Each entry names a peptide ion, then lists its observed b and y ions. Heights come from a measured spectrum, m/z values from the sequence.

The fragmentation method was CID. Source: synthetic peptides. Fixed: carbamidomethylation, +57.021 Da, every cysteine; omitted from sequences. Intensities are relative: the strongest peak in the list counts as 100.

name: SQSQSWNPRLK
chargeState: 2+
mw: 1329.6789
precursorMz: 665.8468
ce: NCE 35
* picco 216.098 int. 16 "b2"
* picco 260.197 int. 5 "y2"
* picco 303.130 int. 7 "b3"
* picco 314.200 int. 1 "y5²⁺"
* picco 407.240 int. 2 "y6²⁺"
* picco 416.298 int. 6 "y3"
* picco 431.188 int. 3 "b4"
* picco 450.756 int. 3 "y7²⁺"
* picco 513.351 int. 100 "y4"
* picco 518.221 int. 13 "b5"
* picco 536.252 int. 1 "b9²⁺"
* picco 558.301 int. 81 "y9²⁺"
* picco 592.794 int. 3 "b10²⁺"
* picco 622.331 int. 8 "y10²⁺"
* picco 627.394 int. 54 "y5"
* picco 704.300 int. 3 "b6"
* picco 813.473 int. 38 "y6"
* picco 818.343 int. 12 "b7"
* picco 900.505 int. 65 "y7"
* picco 915.396 int. 1 "b8"
* picco 1028.564 int. 20 "y8"
* picco 1071.497 int. 10 "b9"
* picco 1115.596 int. 48 "y9"
* picco 1184.581 int. 14 "b10"
$$$$

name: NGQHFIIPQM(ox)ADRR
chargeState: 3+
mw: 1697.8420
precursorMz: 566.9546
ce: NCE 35
* picco 166.114 int. 20 "y2²⁺"
* picco 172.072 int. 1 "b2"
* picco 175.119 int. 4 "y1"
* picco 219.098 int. 1 "b4²⁺"
* picco 223.627 int. 1 "y3²⁺"
* picco 259.146 int. 1 "y4²⁺"
* picco 300.130 int. 10 "b3"
* picco 331.220 int. 7 "y2"
* picco 349.174 int. 1 "b6²⁺"
* picco 437.189 int. 11 "b4"
* picco 445.219 int. 11 "y7²⁺"
* picco 446.247 int. 15 "y3"
* picco 454.243 int. 4 "b8²⁺"
* picco 501.761 int. 11 "y8²⁺"
* picco 517.284 int. 13 "y4"
* picco 518.272 int. 6 "b9²⁺"
* picco 558.303 int. 100 "y9²⁺"
* picco 584.258 int. 8 "b5"
* picco 591.790 int. 2 "b10²⁺"
* picco 627.308 int. 1 "b11²⁺"
* picco 631.837 int. 45 "y10²⁺"
* picco 664.320 int. 2 "y5"
* picco 684.822 int. 3 "b12²⁺"
* picco 697.342 int. 7 "b6"
* picco 700.367 int. 97 "y11²⁺"
* picco 762.872 int. 6 "b13²⁺"
* picco 764.396 int. 9 "y12²⁺"
* picco 792.378 int. 5 "y6"
* picco 792.907 int. 5 "y13²⁺"
* picco 810.426 int. 9 "b7"
* picco 889.431 int. 3 "y7"
* picco 907.478 int. 1 "b8"
* picco 1002.515 int. 1 "y8"
* picco 1035.537 int. 1 "b9"
* picco 1115.599 int. 1 "y9"
* picco 1368.636 int. 11 "b12"
$$$$

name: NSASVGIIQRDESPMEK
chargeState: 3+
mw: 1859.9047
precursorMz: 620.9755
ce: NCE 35
* picco 202.082 int. 7 "b2"
* picco 204.102 int. 1 "y3²⁺"
* picco 273.119 int. 7 "b3"
* picco 276.155 int. 2 "y2"
* picco 296.144 int. 1 "y5²⁺"
* picco 360.151 int. 4 "b4"
* picco 407.196 int. 2 "y3"
* picco 418.179 int. 1 "y7²⁺"
* picco 459.220 int. 6 "b5"
* picco 496.229 int. 5 "y8²⁺"
* picco 504.249 int. 3 "y4"
* picco 513.788 int. 5 "b10²⁺"
* picco 516.241 int. 3 "b6"
* picco 560.259 int. 7 "y9²⁺"
* picco 591.281 int. 6 "y5"
* picco 616.801 int. 1 "y10²⁺"
* picco 629.325 int. 1 "b7"
* picco 635.823 int. 1 "b12²⁺"
* picco 673.343 int. 6 "y11²⁺"
* picco 679.339 int. 1 "b13²⁺"
* picco 701.853 int. 76 "y12²⁺"
* picco 720.323 int. 3 "y6"
* picco 742.409 int. 2 "b8"
* picco 751.388 int. 29 "y13²⁺"
* picco 793.386 int. 1 "b15²⁺"
* picco 794.904 int. 100 "y14²⁺"
* picco 830.422 int. 83 "y15²⁺"
* picco 835.350 int. 3 "y7"
* picco 870.468 int. 2 "b9"
* picco 873.938 int. 9 "y16²⁺"
* picco 991.451 int. 1 "y8"
* picco 1026.569 int. 1 "b10"
* picco 1141.596 int. 1 "b11"
$$$$

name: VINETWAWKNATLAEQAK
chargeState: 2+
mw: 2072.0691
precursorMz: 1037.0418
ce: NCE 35
* picco 327.203 int. 9 "b3"
* picco 346.208 int. 14 "y3"
* picco 456.245 int. 6 "b4"
* picco 473.254 int. 1 "y9²⁺"
* picco 475.251 int. 15 "y4"
* picco 537.301 int. 1 "y10²⁺"
* picco 546.288 int. 51 "y5"
* picco 557.293 int. 7 "b5"
* picco 621.817 int. 1 "b10²⁺"
* picco 630.341 int. 8 "y11²⁺"
* picco 657.336 int. 6 "b11²⁺"
* picco 659.372 int. 22 "y6"
* picco 743.372 int. 15 "b6"
* picco 758.899 int. 8 "y13²⁺"
* picco 760.420 int. 34 "y7"
* picco 764.401 int. 5 "b13²⁺"
* picco 809.423 int. 41 "y14²⁺"
* picco 814.409 int. 21 "b7"
* picco 831.457 int. 29 "y8"
* picco 864.441 int. 6 "b15²⁺"
* picco 928.471 int. 18 "b16²⁺"
* picco 930.966 int. 32 "y16²⁺"
* picco 945.500 int. 100 "y9"
* picco 963.989 int. 16 "b17²⁺"
* picco 987.508 int. 13 "y17²⁺"
* picco 1000.489 int. 36 "b8"
* picco 1073.595 int. 76 "y10"
* picco 1128.584 int. 5 "b9"
* picco 1242.627 int. 21 "b10"
* picco 1259.674 int. 90 "y11"
* picco 1313.664 int. 27 "b11"
* picco 1330.711 int. 80 "y12"
* picco 1414.711 int. 9 "b12"
* picco 1516.791 int. 29 "y13"
* picco 1527.795 int. 12 "b13"
* picco 1598.833 int. 8 "b14"
* picco 1617.838 int. 14 "y14"
* picco 1727.875 int. 8 "b15"
* picco 1746.881 int. 1 "y15"
* picco 1855.934 int. 6 "b16"
* picco 1926.971 int. 2 "b17"
$$$$

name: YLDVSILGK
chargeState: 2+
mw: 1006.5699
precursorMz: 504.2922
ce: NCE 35
* picco 147.113 int. 1 "y1"
* picco 204.134 int. 3 "y2"
* picco 215.655 int. 1 "y4²⁺"
* picco 259.171 int. 1 "y5²⁺"
* picco 277.155 int. 22 "b2"
* picco 317.218 int. 2 "y3"
* picco 366.219 int. 1 "y7²⁺"
* picco 392.182 int. 8 "b3"
* picco 422.761 int. 1 "y8²⁺"
* picco 430.302 int. 2 "y4"
* picco 491.250 int. 4 "b4"
* picco 517.334 int. 11 "y5"
* picco 578.282 int. 1 "b5"
* picco 616.403 int. 9 "y6"
* picco 691.366 int. 1 "b6"
* picco 731.430 int. 100 "y7"
* picco 804.450 int. 2 "b7"
* picco 844.514 int. 5 "y8"
* picco 861.472 int. 1 "b8"
$$$$

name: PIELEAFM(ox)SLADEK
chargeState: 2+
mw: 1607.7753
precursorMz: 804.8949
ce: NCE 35
* picco 276.155 int. 9 "y2"
* picco 340.187 int. 18 "b3"
* picco 391.182 int. 11 "y3"
* picco 405.189 int. 1 "y7²⁺"
* picco 453.271 int. 13 "b4"
* picco 462.219 int. 18 "y4"
* picco 514.242 int. 6 "y9²⁺"
* picco 575.304 int. 15 "y5"
* picco 582.313 int. 21 "b5"
* picco 635.305 int. 9 "y11²⁺"
* picco 653.350 int. 22 "b6"
* picco 662.336 int. 28 "y6"
* picco 756.369 int. 7 "y13²⁺"
* picco 800.419 int. 1 "b7"
* picco 809.371 int. 3 "y7"
* picco 947.454 int. 12 "b8"
* picco 956.439 int. 42 "y8"
* picco 1027.476 int. 100 "y9"
* picco 1034.486 int. 6 "b9"
* picco 1147.570 int. 8 "b10"
* picco 1156.519 int. 36 "y10"
* picco 1218.608 int. 10 "b11"
* picco 1269.603 int. 22 "y11"
* picco 1333.634 int. 11 "b12"
* picco 1398.646 int. 27 "y12"
* picco 1462.677 int. 7 "b13"
* picco 1511.730 int. 1 "y13"
$$$$